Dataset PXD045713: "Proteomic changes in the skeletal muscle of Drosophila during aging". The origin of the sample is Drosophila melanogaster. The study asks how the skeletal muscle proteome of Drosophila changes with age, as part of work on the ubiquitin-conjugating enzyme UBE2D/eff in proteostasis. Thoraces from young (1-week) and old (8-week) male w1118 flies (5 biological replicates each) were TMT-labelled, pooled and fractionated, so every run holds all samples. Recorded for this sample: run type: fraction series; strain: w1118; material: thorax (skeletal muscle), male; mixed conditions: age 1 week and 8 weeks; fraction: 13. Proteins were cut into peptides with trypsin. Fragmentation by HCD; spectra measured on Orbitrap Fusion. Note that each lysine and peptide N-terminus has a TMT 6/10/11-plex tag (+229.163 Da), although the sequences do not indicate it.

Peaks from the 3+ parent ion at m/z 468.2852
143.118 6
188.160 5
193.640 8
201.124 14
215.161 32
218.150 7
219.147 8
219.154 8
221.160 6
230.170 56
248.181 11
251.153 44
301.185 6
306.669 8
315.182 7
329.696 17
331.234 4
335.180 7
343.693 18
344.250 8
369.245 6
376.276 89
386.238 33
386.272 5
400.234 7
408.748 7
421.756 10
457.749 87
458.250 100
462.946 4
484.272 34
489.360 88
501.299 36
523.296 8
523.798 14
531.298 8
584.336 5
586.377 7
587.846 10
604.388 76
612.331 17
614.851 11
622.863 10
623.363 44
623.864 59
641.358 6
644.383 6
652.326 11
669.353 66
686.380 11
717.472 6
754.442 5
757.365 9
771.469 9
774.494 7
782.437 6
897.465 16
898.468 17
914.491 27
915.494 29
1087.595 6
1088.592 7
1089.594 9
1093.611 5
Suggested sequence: DRQGIDLK
Probability: 0.75
Fragment ions:
- y1 +K, 376.276
- y2 +L, 489.360
- y3 +D, 604.388
- y4 +I, 717.472
- y5 +G, 774.494
- b2 +DR, 501.299
- b2++, 251.153
- b3++ +Q, 315.182
- b4 +G, 686.380
- b4++, 343.693
- b5++ +I, 400.234
- b6 +D, 914.491
- b6++, 457.749
- y3-H2O, 586.377
- b2-NH3, 484.272
- b3-NH3, 612.331
- b3-NH3++, 306.669
- b4-NH3, 669.353
- b4-NH3++, 335.180
- b5-NH3, 782.437
- b6-NH3, 897.465
- tag ion, 230.170
- b6++ isotope, 458.250
- b6-NH3 isotope, 898.468
- b6 isotope, 915.494